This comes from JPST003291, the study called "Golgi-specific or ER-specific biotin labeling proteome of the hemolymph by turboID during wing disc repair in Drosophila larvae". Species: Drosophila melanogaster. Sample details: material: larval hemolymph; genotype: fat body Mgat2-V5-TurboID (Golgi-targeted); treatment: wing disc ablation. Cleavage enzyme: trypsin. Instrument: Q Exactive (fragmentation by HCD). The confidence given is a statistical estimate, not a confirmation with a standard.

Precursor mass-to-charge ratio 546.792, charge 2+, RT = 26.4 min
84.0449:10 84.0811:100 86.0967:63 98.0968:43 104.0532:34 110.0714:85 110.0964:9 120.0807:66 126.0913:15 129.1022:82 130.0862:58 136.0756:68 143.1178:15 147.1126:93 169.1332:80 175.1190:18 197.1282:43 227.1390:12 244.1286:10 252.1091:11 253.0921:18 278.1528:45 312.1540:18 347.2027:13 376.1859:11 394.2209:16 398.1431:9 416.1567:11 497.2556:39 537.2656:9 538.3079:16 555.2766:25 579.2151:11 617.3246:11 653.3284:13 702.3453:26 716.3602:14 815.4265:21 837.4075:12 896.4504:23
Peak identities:
- 147.1126: y1
- 278.1528: y2
- 538.3079: y4
- 653.3284: y5
- 896.4504: y7
- 126.0913: b1
- 197.1282: b2
- 312.1540: b3
- 555.2766: b5
- 702.3453: b6
- 815.4265: b7
- 129.1022: y1-H2O
- 130.0862: y1-NH3
- 537.2656: b5-H2O
- 98.0968: a1
- 169.1332: a2
- 244.1286: int DK
- 376.1859: int DFL
- 84.0811: K-NH3 immonium
- 86.0967: L/I immonium
- 104.0532: M immonium
- 120.0807: F immonium
Best match: [Delta:H(2)C(2)]-VADKDFLMK
ID confidence: 0.80
Not ruled out: none found